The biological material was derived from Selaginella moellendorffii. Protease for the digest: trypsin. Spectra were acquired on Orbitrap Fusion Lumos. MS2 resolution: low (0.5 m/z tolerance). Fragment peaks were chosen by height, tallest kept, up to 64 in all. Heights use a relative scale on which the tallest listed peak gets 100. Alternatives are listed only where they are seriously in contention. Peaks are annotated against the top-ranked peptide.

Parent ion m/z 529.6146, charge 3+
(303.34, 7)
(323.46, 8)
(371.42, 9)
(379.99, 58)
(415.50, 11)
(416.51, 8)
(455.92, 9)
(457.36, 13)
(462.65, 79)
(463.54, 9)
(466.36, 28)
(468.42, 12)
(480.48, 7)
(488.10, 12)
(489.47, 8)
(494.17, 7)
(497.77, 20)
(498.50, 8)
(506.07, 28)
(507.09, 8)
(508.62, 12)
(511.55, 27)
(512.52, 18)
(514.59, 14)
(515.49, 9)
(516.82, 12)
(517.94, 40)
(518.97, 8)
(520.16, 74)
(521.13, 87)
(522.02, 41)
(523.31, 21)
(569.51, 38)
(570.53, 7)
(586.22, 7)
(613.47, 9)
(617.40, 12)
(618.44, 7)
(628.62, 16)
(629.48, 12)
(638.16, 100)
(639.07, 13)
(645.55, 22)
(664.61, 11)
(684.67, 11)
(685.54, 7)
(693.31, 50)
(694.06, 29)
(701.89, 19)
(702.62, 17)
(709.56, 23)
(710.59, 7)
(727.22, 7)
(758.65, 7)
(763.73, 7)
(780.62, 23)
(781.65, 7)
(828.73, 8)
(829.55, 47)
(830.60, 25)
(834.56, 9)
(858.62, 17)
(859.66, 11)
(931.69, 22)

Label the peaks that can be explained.
ion	m/z
y2	303.34
y5	645.55
y8^2+	488.10
y9^2+	569.51
y10^2+	638.16
y11^2+	701.89
b5	613.47
b7	829.55
b7^2+	415.50
b10^2+	586.22
y6^2+ or y9^3+	379.99
b7 iso1	830.60

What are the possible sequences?
ALQHYTDLNDIKR [0.99]

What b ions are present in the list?
b5, b7 and b10.

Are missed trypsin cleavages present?
The count is 1, after K12.